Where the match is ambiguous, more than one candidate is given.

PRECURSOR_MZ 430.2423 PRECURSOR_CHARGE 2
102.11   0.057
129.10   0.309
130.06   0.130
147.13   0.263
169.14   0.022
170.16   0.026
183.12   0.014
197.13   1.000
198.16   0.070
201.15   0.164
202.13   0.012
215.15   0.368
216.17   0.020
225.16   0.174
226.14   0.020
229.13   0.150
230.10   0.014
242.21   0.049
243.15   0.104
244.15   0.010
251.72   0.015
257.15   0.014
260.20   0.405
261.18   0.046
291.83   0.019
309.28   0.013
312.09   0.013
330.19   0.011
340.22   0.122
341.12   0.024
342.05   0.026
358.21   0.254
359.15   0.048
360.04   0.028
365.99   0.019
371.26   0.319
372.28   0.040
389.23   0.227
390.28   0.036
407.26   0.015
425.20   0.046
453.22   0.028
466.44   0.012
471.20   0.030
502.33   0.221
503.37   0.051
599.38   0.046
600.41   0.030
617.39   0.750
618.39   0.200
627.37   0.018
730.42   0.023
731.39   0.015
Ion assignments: 147.13 [y1 +K], 260.20 [y2 +L], 389.23 [y3 +E], 502.33 [y4 +L], 617.39 [y5 +D], 730.42 [y6 +I], 243.15 [b2 +EI], 358.21 [b3 +D], 471.20 [b4 +L], 129.10 [y1-H2O], 242.21 [y2-H2O], 371.26 [y3-H2O], 599.38 [y5-H2O], 225.16 [b2-H2O], 340.22 [b3-H2O], 453.22 [b4-H2O], 102.11 [a1], 215.15 [a2], 359.15 [b3 iso1], 390.28 [y3 iso1], 503.37 [y4 iso1], 618.39 [y5 iso1]
Likeliest peptide: EIDLELK (near certain, 99%)
Mods: none
Mass error: +0.2 ppm
Intensity explained: 67%
Bond coverage: 6 of 6
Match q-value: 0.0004
Protein: Uncharacterized protein (Ccel_0135, B8I4G9)
Taxon: Ruminiclostridium cellulolyticum
Observed mass: 858.470 Da
Residues whose order the peaks leave open: none

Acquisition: Conditions of this sample: organism: Ruminiclostridium cellulolyticum + Desulfovibrio vulgaris + Methanospirillum hungatei + Methanosaeta concilii; strain: H10 + Hildenborough + JF-1 + GP6; material: cells (quad-culture cell pellet); medium: modified VM medium with 10 g/L cellulose. Cleavage enzyme: trypsin. Instrument used: LTQ Orbitrap Elite. Fragmentation used: HCD. Fragment m/z values are accurate only to about 0.5.